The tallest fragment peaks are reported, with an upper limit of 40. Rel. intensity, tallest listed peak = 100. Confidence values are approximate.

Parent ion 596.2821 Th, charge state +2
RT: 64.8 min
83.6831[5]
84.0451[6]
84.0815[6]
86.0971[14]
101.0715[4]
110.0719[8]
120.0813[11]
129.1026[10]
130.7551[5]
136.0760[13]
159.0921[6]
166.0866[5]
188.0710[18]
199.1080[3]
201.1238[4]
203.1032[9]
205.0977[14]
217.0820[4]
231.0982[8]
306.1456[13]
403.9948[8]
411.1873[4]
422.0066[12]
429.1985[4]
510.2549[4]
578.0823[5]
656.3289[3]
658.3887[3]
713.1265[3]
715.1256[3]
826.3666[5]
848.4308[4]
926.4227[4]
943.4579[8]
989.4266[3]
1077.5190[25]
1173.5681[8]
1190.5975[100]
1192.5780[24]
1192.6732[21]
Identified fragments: 205.0977 [y1 +W]; 306.1456 [y2 +T]; 231.0982 [b2 +TE]; 429.1985 [b4 +PT]; 943.4579 [y8-H2O]; 411.1873 [b4-H2O]; 203.1032 [a2]; 84.0451 [E-H2O immonium]; 101.0715 [Q immonium]; 159.0921 [W immonium]
Hits:
1. TEPTETVQTW [90%]
Formula: C52H78N12O20
Calculated mass: 1190.5455 Da
Mass error: +3.4 ppm
Intensity explained: 18%
Backbone bonds with an ion: 4 of 9
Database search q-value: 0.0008
From protein: Golgi phosphoprotein 3-like (GOLPH3L, Q9H4A5)
Residues: 129-138
Measured neutral mass: 1190.550 Da
Stretches of unproven order: T1-E2, P3-T4, E5-Q8

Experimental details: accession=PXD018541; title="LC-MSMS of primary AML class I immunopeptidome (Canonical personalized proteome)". Sample organism: Homo sapiens. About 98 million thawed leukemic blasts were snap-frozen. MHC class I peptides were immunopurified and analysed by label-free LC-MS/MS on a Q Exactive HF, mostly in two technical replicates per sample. Recorded for this sample: material: xenograft tumor from NSG mouse; clinical group: acute myeloid leukemia; extract: MHC class I peptides. Take into account that no protease digestion was applied to these peptides. Instrument: Q Exactive HF.